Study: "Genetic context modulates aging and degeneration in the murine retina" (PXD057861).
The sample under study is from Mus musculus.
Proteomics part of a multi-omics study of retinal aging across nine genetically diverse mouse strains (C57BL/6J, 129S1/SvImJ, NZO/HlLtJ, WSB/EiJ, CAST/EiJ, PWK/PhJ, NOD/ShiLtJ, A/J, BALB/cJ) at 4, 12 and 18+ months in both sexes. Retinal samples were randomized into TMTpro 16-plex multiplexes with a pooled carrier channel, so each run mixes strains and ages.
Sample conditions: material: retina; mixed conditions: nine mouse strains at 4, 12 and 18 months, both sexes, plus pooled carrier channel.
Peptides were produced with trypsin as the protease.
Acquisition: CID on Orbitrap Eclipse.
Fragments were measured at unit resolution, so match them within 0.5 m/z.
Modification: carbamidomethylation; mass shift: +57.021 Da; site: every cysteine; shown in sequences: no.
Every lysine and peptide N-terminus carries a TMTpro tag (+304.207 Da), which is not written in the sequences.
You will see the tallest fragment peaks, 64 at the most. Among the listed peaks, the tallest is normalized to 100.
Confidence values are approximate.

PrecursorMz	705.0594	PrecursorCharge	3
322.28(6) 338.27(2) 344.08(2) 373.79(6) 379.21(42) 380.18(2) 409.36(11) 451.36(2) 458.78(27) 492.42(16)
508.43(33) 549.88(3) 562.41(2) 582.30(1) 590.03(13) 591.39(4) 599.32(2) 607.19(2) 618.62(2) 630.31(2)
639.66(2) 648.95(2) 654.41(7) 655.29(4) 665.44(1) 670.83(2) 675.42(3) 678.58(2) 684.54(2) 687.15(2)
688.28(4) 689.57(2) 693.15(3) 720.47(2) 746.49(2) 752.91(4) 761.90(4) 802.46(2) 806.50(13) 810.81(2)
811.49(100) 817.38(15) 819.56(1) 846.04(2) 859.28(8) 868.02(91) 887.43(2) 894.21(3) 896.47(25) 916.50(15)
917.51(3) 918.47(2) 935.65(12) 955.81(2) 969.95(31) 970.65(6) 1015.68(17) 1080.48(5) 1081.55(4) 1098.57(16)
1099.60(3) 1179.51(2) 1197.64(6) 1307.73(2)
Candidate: QELAAVVYETNVLGFR
Assignment confidence: near certain, 99%
Mods: only the fixed ones; Monoisotopic mass: 2112.1540 Da; Precursor error: +1.1 ppm; Backbone bonds with an ion: 13 of 15; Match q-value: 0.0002; Protein: Tubby-related protein 1 (Tulp1, Q9Z273)
Fragment ions: 322.28 (y2) | 379.21 (y3) | 380.18 (y3 isotope) | 409.36 (b5^2+) | 458.78 (b6^2+) | 492.42 (y4) | 508.43 (b7^2+) | 549.88 (y9^2+) | 562.41 (b2) | 590.03 (b8^2+) | 591.39 (y5) | 599.32 (y10^2+) | 654.41 (b9^2+) | 675.42 (b3) | 746.49 (b4) | 752.91 (b11-H2O^2+) | 761.90 (b11^2+) | 806.50 (y7) | 811.49 (b12^2+) | 817.38 (b5) | 859.28 (b13-H2O^2+) | 868.02 (b13^2+) | 896.47 (b14^2+) | 916.50 (b6) | 935.65 (y8) | 969.95 (b15^2+) | 1015.68 (b7) | 1098.57 (y9) | 1099.60 (y9 isotope) | 1197.64 (y10) | 1307.73 (b9)